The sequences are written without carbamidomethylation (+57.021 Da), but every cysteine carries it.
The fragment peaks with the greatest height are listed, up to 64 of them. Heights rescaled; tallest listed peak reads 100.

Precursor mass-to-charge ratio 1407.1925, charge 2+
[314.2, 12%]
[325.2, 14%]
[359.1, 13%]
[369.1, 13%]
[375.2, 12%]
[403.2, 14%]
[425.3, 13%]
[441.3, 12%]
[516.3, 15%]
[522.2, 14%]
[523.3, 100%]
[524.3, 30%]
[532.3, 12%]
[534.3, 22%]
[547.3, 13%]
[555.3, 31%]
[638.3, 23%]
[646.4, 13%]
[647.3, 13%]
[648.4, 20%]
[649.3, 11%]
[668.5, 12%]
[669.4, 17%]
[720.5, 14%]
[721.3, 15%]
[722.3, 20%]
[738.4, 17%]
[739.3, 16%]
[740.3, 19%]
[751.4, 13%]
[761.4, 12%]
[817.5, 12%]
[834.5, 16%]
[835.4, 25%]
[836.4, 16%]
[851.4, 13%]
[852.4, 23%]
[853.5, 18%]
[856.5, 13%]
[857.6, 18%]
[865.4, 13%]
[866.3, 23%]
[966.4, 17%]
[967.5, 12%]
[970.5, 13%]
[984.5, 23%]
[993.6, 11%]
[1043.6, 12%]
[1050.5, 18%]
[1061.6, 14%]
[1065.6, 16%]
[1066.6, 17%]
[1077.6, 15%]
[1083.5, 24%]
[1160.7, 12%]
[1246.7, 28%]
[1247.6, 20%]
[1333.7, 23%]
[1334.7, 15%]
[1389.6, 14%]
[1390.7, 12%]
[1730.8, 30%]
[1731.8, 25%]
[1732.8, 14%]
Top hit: not identified
Neutral mass: 2812.370 Da

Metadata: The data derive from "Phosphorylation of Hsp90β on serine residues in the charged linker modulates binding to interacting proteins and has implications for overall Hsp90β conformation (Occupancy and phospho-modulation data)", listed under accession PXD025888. Sample: Homo sapiens. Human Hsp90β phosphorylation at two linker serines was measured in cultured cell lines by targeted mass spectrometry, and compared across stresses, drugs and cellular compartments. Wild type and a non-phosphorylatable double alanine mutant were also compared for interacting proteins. For these measurements the instrument was Orbitrap Fusion. Low-resolution MS/MS; allow 0.5 m/z on fragment masses.